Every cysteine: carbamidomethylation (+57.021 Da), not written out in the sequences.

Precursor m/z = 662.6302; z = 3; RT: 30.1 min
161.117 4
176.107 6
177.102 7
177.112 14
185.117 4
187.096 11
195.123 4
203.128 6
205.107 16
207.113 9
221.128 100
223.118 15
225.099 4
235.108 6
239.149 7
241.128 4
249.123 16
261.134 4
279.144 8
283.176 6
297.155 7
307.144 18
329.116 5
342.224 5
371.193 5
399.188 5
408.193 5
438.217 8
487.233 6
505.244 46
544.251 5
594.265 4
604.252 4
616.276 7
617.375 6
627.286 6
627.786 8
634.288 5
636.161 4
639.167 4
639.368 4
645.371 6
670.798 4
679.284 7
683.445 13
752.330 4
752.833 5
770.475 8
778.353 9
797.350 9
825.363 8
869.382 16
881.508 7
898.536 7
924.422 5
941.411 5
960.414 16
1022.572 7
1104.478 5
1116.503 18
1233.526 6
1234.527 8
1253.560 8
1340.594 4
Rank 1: TFSFYSHGVYYEPTCK (very high)
Modifications: only the fixed ones | Elemental formula: C93H124N20O27S | Monoisotopic mass: 1984.8666 Da | Mass error: +1.1 ppm | Bond coverage: 11 of 15 | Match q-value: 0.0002 | Protein: 26-29kD-proteinase (CtsK1, Q9V3U6) | Position in protein: 474-489 | Taxon: Drosophila melanogaster | Precursor neutral mass: 1984.869 Da | Residues whose order the peaks leave open: T1-F2, S3-F4, G8-V9, C15-K16
Peaks accounted for: internal-FS-28 at 207.113, a2 at 221.128, internal-SH at 225.099, internal-FS at 235.108, b2 at 249.123, y2 at 307.144, y3 at 408.193, y4-18 at 487.233, y4 at 505.244, y5-18 at 616.276, y10^2+ at 627.286, y10^2+ isotope at 627.786, y5 at 634.288, y11^2+ at 670.798, y12^2+ at 752.330, y12^2+ isotope at 752.833, y6 at 797.350, y14^2+ at 869.382, y7 at 960.414, y9 at 1116.503, y10 at 1253.560, y11 at 1340.594

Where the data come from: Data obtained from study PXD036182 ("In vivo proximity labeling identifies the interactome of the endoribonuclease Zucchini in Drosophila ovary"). The biological source of the sample is Drosophila melanogaster. The enzyme used for digestion was trypsin. MS2 spectra: HCD, acquired on Orbitrap Eclipse.